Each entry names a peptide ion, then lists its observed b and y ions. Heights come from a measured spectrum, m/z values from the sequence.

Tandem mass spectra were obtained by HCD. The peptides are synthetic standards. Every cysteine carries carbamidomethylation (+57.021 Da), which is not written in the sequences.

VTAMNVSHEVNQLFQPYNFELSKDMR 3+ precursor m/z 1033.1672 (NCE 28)
201.123 8 "b2"
306.159 59 "y2"
570.279 8 "y9++"
591.782 8 "b11++"
636.313 8 "y5"
655.812 46 "b12++"
700.337 69 "y11++"
703.344 5 "b7"
712.354 23 "b13++"
749.397 13 "y6"
837.901 5 "y13++"
878.440 13 "y7"
898.443 10 "b16++"
969.446 13 "b9"
1015.494 13 "y16++"
1025.508 15 "y8"
1068.514 21 "b10"
1110.531 5 "b19++"
1139.551 21 "y9"
1182.557 18 "b11"
1241.595 10 "y20++"
1302.615 8 "y10"
1310.616 26 "b12"
1396.671 8 "b24++"
1399.667 100 "y11"
1413.671 5 "y23++"
1423.700 15 "b13"
1527.726 15 "y12"
1570.768 13 "b14"
1674.794 8 "y13"
1698.827 10 "b15"

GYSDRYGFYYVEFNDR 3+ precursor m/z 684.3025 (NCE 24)
175.119 6 "y1"
221.092 5 "b2"
290.146 2 "y2"
340.654 1 "y5++"
390.188 9 "y6++"
404.189 12 "y3"
471.719 8 "y7++"
473.706 4 "b8++"
551.257 52 "y4"
553.251 4 "y8++"
555.238 16 "b9++"
579.252 3 "b5"
636.770 20 "b10++"
680.300 100 "y5"
686.304 6 "b11++"
736.828 1 "y11++"
742.315 4 "b6"
750.825 3 "b12++"
779.368 57 "y6"
799.337 4 "b7"
872.392 3 "y13++"
915.908 25 "y14++"
942.432 26 "y7"
946.405 25 "b8"
1105.495 4 "y8"
1109.469 36 "b9"
1272.532 21 "b10"
1371.600 2 "b11"

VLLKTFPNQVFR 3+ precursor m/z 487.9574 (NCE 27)
175.119 11 "y1"
213.160 51 "b2"
275.161 1 "y4++"
322.187 42 "y2"
326.244 3 "b3"
380.709 25 "y6++"
400.257 3 "b7++"
421.256 47 "y3"
454.243 3 "y7++"
454.339 2 "b4"
457.279 4 "b8++"
521.308 4 "b9++"
549.314 32 "y4"
555.386 3 "b5"
568.814 34 "y9++"
625.356 100 "y10++"
663.357 20 "y5"
681.898 38 "y11++"
702.455 21 "b6"
760.410 43 "y6"
907.478 18 "y7"
913.551 7 "b8"
1008.526 41 "y8"
1041.609 2 "b9"
1136.621 2 "y9"

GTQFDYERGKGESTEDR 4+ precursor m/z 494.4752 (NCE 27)
159.076 14 "b2"
175.119 4 "y1"
287.135 1 "b3"
290.146 6 "y2"
419.188 3 "y3"
421.869 3 "y11+++"
476.223 22 "y12+++"
514.566 24 "y13+++"
520.236 3 "y4"
563.589 78 "y14+++"
567.779 3 "y10++"
600.927 100 "b16+++"
606.275 29 "y15+++"
607.268 7 "y5"
632.300 4 "y11++"
713.831 7 "y12++"
771.345 14 "y13++"
793.332 4 "y7"
844.879 3 "y14++"

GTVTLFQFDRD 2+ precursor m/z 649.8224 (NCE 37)
134.045 5 "y1"
159.076 14 "b2"
258.145 4 "b3"
290.146 40 "y2"
359.193 13 "b4"
405.173 9 "y3"
552.241 25 "y4"
680.300 32 "y5"
827.368 100 "y6"
940.452 46 "y7"
1041.500 54 "y8"
1140.568 7 "y9"

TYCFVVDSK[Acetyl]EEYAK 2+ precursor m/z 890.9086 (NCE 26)
147.113 5 "y1"
218.150 5 "y2"
265.118 16 "b2"
381.213 9 "y3"
425.149 28 "b3"
510.256 7 "y4"
572.217 15 "b4"
639.298 8 "y5"
671.286 11 "b5"
758.853 14 "y12++"
770.354 4 "b6"
809.404 8 "y6"
896.436 21 "y7"
1011.463 66 "y8"
1110.531 100 "y9"
1209.600 53 "y10"
1356.668 40 "y11"
1516.699 19 "y12"

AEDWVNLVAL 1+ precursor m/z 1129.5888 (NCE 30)
201.087 13 "b2"
302.207 6 "y3"
316.114 64 "b3"
502.193 61 "b4"
601.262 56 "b5"
715.305 31 "b6"
828.389 100 "b7"
927.457 22 "b8"
998.494 7 "b9"

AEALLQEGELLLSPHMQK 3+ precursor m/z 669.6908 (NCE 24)
147.113 3 "y1"
201.087 55 "b2"
272.124 55 "b3"
385.208 24 "b4"
498.292 15 "b5"
543.271 3 "y4"
626.840 15 "y11++"
640.324 18 "y5"
691.361 23 "y12++"
727.356 26 "y6"
755.393 69 "b7"
811.932 100 "y14++"
840.440 24 "y7"
868.474 51 "y15++"
903.993 91 "y16++"
953.524 13 "y8"
1054.542 4 "b10"
1066.608 7 "y9"
1167.626 5 "b11"
1252.672 4 "y11"
1381.714 5 "y12"

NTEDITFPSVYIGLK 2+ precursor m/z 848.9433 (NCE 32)
147.113 21 "y1"
216.098 55 "b2"
260.197 8 "y2"
317.218 23 "y3"
345.140 5 "b3"
430.302 20 "y4"
460.167 52 "b4"
573.251 4 "b5"
593.366 29 "y5"
692.434 6 "y6"
779.466 5 "y7"
876.519 100 "y8"
1023.587 34 "y9"
1124.635 50 "y10"
1237.719 9 "y11"
1352.746 14 "y12"
1481.789 8 "y13"

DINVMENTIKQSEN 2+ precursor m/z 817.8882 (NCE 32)
133.061 14 "y1"
229.118 41 "b2"
262.103 3 "y2"
343.161 100 "b3"
349.135 2 "y3"
442.230 36 "b4"
477.194 5 "y4"
573.270 5 "b5"
605.289 28 "y5"
702.313 3 "b6"
718.373 7 "y6"
819.421 4 "y7"
933.464 8 "y8"
1062.506 7 "y9"
1193.547 10 "y10"
1286.641 3 "b11"

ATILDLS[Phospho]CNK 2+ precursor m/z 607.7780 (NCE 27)
147.113 18 "y1"
173.092 34 "b2"
261.156 4 "y2"
286.176 27 "b3"
399.260 16 "b4"
421.186 8 "y3"
465.194 5 "y7++"
514.287 16 "b5"
521.736 20 "y8++"
588.185 16 "y4"
701.269 14 "y5"
816.296 92 "y6"
929.380 100 "y7"
1042.464 30 "y8"

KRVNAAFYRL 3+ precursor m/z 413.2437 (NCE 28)
249.661 2 "b4++"
285.180 7 "b5++"
288.203 4 "y2"
299.671 8 "y4++"
320.698 6 "b6++"
384.272 3 "b3"
451.266 46 "y3"
498.315 7 "b4"
555.314 7 "y9++"
569.352 13 "b5"
598.335 100 "y4"
640.389 8 "b6"
669.372 25 "y5"
740.409 5 "y6"

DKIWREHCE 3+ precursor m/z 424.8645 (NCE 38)
148.060 50 "y1"
244.129 33 "b2"
308.091 100 "y2"
357.213 18 "b3"
445.150 20 "y3"
458.690 43 "y6++"
483.251 21 "b7++"
515.232 32 "y7++"
579.280 12 "y8++"
730.294 36 "y5"
828.436 7 "b6"
916.373 72 "y6"
1029.457 6 "y7"

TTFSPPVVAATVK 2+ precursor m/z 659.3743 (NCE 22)
203.103 36 "b2"
347.229 2 "y3"
350.171 11 "b3"
418.266 1 "y4"
437.203 40 "b4"
441.276 100 "y9++"
484.792 8 "y10++"
489.303 3 "y5"
534.256 4 "b5"
558.327 23 "y11++"
588.372 3 "y6"
608.850 2 "y12++"
784.493 13 "y8"
881.545 85 "y9"
968.578 40 "y10"
1115.646 32 "y11"